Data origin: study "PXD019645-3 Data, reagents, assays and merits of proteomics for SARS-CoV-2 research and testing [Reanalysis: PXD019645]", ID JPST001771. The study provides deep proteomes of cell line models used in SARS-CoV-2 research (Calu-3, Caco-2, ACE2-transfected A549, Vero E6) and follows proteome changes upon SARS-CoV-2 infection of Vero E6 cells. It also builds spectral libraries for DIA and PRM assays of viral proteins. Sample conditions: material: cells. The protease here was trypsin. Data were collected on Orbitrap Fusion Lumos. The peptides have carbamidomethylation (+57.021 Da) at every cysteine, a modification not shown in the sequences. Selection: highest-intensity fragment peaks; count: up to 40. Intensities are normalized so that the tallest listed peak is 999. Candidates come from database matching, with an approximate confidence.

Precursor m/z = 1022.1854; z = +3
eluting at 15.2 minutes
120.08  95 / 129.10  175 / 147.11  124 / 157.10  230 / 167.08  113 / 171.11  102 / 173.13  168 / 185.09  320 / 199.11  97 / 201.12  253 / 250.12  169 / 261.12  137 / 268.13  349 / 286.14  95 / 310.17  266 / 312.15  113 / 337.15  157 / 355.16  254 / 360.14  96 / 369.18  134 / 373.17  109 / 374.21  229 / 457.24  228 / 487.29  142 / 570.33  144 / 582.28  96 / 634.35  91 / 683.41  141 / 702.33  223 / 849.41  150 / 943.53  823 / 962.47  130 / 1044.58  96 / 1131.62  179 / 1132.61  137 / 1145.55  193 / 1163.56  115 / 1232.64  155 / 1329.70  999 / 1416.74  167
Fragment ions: 147.11 is y1, 310.17 is y2, 457.24 is y3, 570.33 is y4, 683.41 is y5, 943.53 is y7, 1044.58 is y8, 1131.62 is y9, 1232.64 is y10, 1329.70 is y11, 1416.74 is y12, 201.12 is b2, 702.33 is b6, 849.41 is b7, 962.47 is b8, 1163.56 is b10, 582.28 is b10++, 129.10 is y1-H2O, 312.15 is b3-H2O, 1145.55 is b10-H2O, 173.13 is a2, 157.10 is int SP-CO, 167.08 is int SP-H2O, 171.11 is int PT-CO, 185.09 is int SP, 199.11 is int PT, 261.12 is int PY, 268.13 is int PST-H2O, 286.14 is int PST, 355.16 is int EKD-H2O, 360.14 is int TEE, 373.17 is int EKD, 374.21 is int PYL, 487.29 is int PYLL, 120.08 is imm. F
Peptide call: VTEEKDFLNSLSPSTSPTSTPYLLFYK (prob. 0.99)
Monoisotopic mass: 3063.5328 Da | Mass error: +0.5 ppm | Neutral mass: 3063.534 Da | Residues the ladder does not order: V1-T2, E3-D6, N9-S10, L11-T15, P21-Y22